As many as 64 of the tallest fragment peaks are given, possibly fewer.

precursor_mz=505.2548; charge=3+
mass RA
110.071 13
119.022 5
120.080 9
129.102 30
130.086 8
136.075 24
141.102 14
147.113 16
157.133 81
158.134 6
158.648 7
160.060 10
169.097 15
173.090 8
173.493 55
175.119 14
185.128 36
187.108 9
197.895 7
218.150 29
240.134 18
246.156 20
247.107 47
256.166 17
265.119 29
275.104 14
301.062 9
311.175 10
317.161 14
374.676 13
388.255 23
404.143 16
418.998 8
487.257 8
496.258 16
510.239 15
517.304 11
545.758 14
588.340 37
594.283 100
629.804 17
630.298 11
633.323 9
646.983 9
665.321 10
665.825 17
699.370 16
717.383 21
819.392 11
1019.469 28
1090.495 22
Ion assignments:
175.12 y1 +R
246.16 y2 +A
819.39 y6
1019.47 y8 +AE
510.24 y8++
1090.50 y9 +A
545.76 y9++
594.28 y10++ +P
629.80 y11++ +A
665.32 y12++ +A
185.13 b2 +AL
256.17 b3 +A
157.13 a2
240.13 int(AAP)
311.18 int(AAPA)
Best match: ALAAPAAEEK[+58.0055]EEAR
Confidence: likely, 70%

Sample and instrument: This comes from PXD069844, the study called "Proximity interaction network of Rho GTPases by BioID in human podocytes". Sample origin: Homo sapiens. Recorded for this sample: material: immortalized podocytes, streptavidin pulldown. Digested with trypsin. Acquisition was done on Orbitrap Fusion.